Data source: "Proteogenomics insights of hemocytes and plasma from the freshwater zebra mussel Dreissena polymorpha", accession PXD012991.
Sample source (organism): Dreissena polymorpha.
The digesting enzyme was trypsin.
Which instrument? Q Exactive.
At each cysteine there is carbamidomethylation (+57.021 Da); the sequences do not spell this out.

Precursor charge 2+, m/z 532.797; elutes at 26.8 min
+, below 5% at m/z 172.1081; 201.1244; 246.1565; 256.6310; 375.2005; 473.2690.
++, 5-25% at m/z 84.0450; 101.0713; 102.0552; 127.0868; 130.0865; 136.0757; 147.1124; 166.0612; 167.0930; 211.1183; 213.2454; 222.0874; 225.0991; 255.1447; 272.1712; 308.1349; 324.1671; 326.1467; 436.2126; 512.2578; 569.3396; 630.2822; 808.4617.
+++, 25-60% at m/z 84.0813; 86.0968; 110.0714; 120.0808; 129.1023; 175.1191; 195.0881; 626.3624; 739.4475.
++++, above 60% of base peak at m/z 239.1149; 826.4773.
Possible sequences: {"THSIGPISPR": "high, 99%"}
Chemical formula: C46H77N15O14
Monoisotopic mass: 1063.5774 Da
Bonds covered: 6 of 9
Organism: Dreissena polymorpha
Order not fixed by the main ion series: T1-H2, P6-S8
Peak annotations: 86.10 [immonium L/I]; 110.07 [immonium H]; 175.12 [y1]; 201.12 [SI internal]; 211.12 [a2]; 225.10 [HS internal]; 239.11 [b2]; 255.14 [y2-NH3]; 272.17 [y2]; 308.13 [b3-H2O]; 326.15 [b3]; 473.27 [y9-H2O++]; 569.34 [y5]; 626.36 [y6]; 739.45 [y7]; 808.46 [y8-H2O]; 826.48 [y8]